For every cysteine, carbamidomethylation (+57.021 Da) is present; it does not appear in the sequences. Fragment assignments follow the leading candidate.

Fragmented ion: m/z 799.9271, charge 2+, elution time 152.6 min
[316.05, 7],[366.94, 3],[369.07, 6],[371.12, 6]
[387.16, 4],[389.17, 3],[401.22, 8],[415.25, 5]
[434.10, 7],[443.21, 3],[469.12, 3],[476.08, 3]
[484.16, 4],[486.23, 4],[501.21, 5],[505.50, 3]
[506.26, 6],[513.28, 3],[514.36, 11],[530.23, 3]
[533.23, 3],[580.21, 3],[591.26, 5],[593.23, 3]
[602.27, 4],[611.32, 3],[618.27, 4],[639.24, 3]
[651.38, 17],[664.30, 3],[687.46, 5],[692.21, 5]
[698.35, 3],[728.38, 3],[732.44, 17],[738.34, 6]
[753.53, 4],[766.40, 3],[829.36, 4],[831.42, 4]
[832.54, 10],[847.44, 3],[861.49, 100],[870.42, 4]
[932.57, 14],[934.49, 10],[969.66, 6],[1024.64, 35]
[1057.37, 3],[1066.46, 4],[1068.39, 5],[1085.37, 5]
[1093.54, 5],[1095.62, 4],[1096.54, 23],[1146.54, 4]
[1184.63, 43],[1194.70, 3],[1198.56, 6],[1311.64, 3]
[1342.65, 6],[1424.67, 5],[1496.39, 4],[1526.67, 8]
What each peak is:
m/z 401.22: y3
m/z 514.36: y4
m/z 651.38: y5
m/z 861.49: y7
m/z 1024.64: y8
m/z 1184.63: y9
m/z 316.05: b3
m/z 415.25: b4
m/z 738.34: b6
m/z 1085.37: b9
m/z 1198.56: b10
m/z 1311.64: b11
m/z 1424.67: b12
m/z 387.16: a4
Top hit: ADEVCYPLHILLR
Probability correct: 99%
Chemical formula: C72H115N19O20S
Monoisotopic mass: 1597.8286 Da
Precursor mass error: +6.9 ppm
Measured neutral mass: 1597.840 Da
Stretches of unproven order: A1-E3, P7-L8

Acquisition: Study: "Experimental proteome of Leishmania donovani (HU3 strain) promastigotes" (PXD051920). This one is from Leishmania donovani. Sample conditions: strain: HU3; material: promastigote cells; time: mid-logarithmic growth phase; medium: RPMI with 10% fetal bovine serum and hemin. The sample was digested using trypsin. The instrument in this experiment was LTQ Orbitrap Velos. Fragments were measured at unit resolution, so match them within 0.5 m/z.